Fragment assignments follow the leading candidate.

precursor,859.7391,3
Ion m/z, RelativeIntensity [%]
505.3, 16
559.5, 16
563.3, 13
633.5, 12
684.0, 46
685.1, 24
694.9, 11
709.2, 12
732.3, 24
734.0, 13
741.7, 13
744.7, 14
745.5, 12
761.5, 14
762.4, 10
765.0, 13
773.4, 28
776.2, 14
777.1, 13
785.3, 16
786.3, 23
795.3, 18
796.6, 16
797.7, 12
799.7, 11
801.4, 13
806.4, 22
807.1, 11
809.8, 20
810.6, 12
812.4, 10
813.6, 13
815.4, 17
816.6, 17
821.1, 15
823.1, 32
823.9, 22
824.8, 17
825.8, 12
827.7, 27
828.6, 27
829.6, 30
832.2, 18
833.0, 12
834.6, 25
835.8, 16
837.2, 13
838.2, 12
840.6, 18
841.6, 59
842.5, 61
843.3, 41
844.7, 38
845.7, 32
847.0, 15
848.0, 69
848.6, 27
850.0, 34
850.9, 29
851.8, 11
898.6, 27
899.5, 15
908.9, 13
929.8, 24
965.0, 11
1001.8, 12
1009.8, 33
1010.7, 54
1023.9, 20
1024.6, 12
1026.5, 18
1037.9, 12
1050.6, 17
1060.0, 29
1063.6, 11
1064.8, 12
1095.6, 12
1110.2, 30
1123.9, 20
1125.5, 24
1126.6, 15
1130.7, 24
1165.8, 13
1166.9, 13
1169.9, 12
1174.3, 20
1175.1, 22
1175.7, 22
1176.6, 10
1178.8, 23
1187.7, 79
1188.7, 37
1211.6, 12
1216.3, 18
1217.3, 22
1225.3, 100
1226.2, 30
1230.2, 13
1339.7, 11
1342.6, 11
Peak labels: 505.3 -> y4, 633.5 -> y5 +Q, 761.5 -> y6 +Q, 898.6 -> y7 +H, 1026.5 -> y8 +Q, 1125.5 -> y9 +V, 684.0 -> y12^2 +GAL, 741.7 -> y13^2 +D, 929.8 -> y16^2 +TFQ[+0.9840], 1009.8 -> y17^2 +C[+57.0215], 1110.2 -> y19^2 +TV, 1225.3 -> y21^2 +TE, 1211.6 -> b10, 1339.7 -> b12 +GA, 840.6 -> b15^2 +LVQ, 908.9 -> b16^2 +H, 1187.7 -> b20^2, 1216.3 -> b21^2 or y21-18^2, 899.5 -> y7 M+1, 1126.6 -> y9 M+1
Hits:
- KTETVC[+57.0215]TFQ[+0.9840]DGALVQHQQWDGK (moderate)

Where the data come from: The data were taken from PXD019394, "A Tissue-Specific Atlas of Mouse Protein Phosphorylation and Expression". The sample was sourced from Mus musculus. Sample conditions: run type: fraction series; material: brain; extract: whole proteome, in-gel tryptic digest; fraction: 12. The digestion used trypsin. Instrument: LTQ Orbitrap (fragmentation by CID). Fragments were measured at unit resolution, so match them within 0.5 m/z.